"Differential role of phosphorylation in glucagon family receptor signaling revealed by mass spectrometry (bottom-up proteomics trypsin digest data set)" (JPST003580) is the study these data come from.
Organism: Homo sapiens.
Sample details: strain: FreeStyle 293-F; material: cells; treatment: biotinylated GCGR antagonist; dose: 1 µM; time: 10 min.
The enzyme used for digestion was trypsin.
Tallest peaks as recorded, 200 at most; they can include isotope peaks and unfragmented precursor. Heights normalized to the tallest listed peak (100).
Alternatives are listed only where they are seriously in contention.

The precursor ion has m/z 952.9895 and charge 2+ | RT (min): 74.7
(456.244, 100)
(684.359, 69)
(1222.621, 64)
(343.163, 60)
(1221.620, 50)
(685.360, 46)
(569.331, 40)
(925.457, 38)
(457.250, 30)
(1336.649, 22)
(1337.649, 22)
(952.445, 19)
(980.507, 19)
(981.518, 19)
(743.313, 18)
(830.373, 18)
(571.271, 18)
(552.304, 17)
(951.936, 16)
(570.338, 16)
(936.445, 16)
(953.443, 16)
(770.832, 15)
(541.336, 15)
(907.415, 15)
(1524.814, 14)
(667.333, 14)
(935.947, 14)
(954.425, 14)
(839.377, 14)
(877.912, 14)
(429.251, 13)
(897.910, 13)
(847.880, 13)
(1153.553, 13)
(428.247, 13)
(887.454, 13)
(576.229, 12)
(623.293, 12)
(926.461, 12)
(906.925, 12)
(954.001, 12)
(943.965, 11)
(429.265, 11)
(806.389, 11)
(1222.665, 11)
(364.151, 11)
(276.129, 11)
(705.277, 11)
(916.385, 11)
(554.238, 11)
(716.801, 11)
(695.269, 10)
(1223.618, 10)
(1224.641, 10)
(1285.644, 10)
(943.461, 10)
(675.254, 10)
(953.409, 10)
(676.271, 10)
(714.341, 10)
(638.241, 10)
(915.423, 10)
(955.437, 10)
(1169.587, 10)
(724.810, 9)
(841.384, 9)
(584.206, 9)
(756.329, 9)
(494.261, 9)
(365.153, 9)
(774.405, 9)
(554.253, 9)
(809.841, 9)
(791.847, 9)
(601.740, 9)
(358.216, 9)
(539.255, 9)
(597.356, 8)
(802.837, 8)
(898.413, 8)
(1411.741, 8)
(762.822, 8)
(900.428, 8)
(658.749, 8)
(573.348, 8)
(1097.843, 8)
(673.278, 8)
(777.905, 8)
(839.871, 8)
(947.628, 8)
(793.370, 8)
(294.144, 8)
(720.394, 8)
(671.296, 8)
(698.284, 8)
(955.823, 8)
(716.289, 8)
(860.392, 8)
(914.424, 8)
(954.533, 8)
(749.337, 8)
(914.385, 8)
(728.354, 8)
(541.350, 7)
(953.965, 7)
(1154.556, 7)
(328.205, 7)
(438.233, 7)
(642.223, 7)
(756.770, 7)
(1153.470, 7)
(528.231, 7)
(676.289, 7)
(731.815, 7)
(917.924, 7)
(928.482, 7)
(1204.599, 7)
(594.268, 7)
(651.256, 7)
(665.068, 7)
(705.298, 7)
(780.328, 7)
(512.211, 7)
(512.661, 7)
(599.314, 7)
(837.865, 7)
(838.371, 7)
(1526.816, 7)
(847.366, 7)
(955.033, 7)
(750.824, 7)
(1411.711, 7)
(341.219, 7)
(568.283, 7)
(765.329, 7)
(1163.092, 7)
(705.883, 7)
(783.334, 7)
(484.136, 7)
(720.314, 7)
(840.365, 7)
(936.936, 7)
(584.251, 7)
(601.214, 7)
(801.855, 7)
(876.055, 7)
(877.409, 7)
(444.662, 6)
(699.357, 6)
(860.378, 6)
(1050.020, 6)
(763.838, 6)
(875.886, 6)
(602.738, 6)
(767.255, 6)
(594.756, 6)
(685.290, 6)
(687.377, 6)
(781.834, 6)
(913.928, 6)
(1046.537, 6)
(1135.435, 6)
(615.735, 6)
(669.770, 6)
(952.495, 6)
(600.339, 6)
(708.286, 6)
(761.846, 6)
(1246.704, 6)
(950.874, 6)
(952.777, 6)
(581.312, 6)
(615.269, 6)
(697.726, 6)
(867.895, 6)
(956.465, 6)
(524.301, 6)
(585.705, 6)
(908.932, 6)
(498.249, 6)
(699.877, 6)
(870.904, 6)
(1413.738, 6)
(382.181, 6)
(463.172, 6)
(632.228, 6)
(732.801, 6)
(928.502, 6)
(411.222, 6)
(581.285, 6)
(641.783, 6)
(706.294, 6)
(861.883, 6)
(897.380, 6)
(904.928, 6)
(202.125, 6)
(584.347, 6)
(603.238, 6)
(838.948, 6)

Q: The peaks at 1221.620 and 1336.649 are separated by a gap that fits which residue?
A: Subtraction gives 115.029, which matches the residue mass of aspartate (D) (115.027).

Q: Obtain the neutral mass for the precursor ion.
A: The neutral mass is 1903.964 Da, from (m/z − 1.00728) × 2.

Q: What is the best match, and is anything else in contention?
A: IDNLIDPGSPFLELSQF (confidence 0.99)

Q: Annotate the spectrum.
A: 456.24 -> b4+, 684.36 -> b6+, 1222.62 -> y11+ 13C, 343.16 -> b3+, 1221.62 -> y11+, 685.36 -> b6+ 13C, 569.33 -> b5+, 925.46 -> b9+, 457.25 -> b4+ 13C, 1336.65 -> y12+, 1337.65 -> y12+ 13C, 980.51 -> y8+, 981.52 -> y8+ 13C, 552.30 -> b5-NH3+, 570.34 -> b5+ 13C, 541.34 -> a5+, 1524.81 -> b14+, 667.33 -> b6-NH3+, 623.29 -> y5+, 926.46 -> b9+ 13C, 364.15 -> y3-NH3+, 1223.62 -> y11+ 13C2, 1169.59 -> b11+, 494.26 -> y4+, 358.22 -> int PFL, 294.14 -> y2+, 438.23 -> b4-H2O+, 1204.60 -> y11-NH3+, 1411.71 -> b13+, 341.22 -> int NLI, 687.38 -> int PFLELS, 600.34 -> int PFLEL

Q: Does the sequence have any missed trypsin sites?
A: Missed cleavages: none.

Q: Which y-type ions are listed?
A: y2, y4, y5, y8, y11 and y12.

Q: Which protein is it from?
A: Methylcrotonoyl-CoA carboxylase beta chain, mitochondrial (MCCC2, Q9HCC0), residues 87 to 103.

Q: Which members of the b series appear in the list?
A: b3, b4, b5, b6, b9, b11, b13 and b14.